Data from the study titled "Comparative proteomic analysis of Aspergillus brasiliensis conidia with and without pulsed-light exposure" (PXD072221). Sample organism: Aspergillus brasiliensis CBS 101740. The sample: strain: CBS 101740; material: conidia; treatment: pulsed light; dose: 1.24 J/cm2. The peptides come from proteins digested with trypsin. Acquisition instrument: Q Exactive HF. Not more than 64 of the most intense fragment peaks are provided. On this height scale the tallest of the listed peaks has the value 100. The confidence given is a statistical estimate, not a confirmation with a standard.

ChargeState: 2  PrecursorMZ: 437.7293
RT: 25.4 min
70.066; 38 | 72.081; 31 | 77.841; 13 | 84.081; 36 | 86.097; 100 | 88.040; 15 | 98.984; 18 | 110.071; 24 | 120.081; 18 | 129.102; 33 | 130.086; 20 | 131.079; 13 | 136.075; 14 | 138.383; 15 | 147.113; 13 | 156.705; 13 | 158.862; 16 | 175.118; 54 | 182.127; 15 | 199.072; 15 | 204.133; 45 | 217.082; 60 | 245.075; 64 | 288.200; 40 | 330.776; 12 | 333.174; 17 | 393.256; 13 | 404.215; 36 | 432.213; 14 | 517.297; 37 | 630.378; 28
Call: DELLAEGK (prob. 0.99)
Chemical formula: C37H63N9O15
Calculated mass: 873.4444 Da
Bond coverage: 6 of 7
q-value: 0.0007
Observed mass: 873.444 Da
Residues whose order the peaks leave open: D1-E2
Fragment assignments: y1 = 147.113 | y2 = 204.133 | y3 = 333.174 | y4 = 404.215 | y5 = 517.297 | y6 = 630.378 | b2 = 245.075 | y1-H2O = 129.102 | y1-NH3 = 130.086 | a1 = 88.040 | a2 = 217.082 | imm K-NH3 = 84.081 | imm L/I = 86.097